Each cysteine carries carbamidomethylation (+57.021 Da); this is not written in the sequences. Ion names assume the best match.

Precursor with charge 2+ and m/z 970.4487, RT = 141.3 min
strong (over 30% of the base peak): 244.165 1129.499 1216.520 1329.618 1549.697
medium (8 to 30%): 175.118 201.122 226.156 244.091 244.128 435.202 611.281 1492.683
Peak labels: 175.118 (y1) | 201.122 (int IS) | 244.128 (int DK) | 435.202 (y3) | 611.281 (b5) | 1129.499 (y9) | 1216.520 (y10) | 1329.618 (y11) | 1492.683 (y12) | 1549.697 (y13)
Call: FDKGYISPYFATDMER
Est. probability: 90%
Modified residues: none
Elemental formula: C89H126N20O27S
Mass error: +0.3 ppm
Intensity explained: 83%
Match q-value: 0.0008
Residues whose order the peaks leave open: F1-K3, P8-D13, M14-E15

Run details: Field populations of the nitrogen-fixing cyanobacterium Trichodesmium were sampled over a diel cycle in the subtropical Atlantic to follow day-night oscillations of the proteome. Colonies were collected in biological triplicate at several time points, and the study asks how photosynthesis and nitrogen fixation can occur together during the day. The sample: organism: Trichodesmium; material: colonies of mixed morphology; setting: open ocean surface, subtropical Atlantic; extract: SDS protein extract, tryptic digest. Protein digestion was performed with trypsin. Instrument used: Q Exactive HF.